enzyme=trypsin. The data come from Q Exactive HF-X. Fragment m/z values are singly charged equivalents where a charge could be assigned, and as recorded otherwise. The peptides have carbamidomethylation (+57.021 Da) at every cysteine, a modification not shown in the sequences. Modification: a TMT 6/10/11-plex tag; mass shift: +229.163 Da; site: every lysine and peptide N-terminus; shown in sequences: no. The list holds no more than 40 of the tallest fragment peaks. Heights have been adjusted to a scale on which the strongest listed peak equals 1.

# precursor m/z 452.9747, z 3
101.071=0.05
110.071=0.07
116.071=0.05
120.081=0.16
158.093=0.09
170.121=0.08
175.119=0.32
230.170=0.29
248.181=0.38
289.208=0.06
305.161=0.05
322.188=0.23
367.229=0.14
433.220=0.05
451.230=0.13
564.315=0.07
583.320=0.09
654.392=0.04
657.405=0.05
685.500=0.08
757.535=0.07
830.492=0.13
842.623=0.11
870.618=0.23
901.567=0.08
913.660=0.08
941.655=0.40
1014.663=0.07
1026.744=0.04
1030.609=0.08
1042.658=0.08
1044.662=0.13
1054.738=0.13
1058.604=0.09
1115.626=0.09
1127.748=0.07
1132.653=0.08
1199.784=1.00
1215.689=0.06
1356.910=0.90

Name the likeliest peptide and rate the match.
LKGLALQR (0.99)

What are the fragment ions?
imm(Q) at 101.07, y(1)-NH3 at 158.09, y(1) at 175.12, whole tag at 230.17, y(6) at 657.41, b(3) at 757.54, a(4) at 842.62, b(4) at 870.62, a(5) at 913.66, b(5) at 941.66, y(7) at 1014.66, a(6) at 1026.74, b(6) at 1054.74, parent at 1356.91

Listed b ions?
b3, b4, b5 and b6.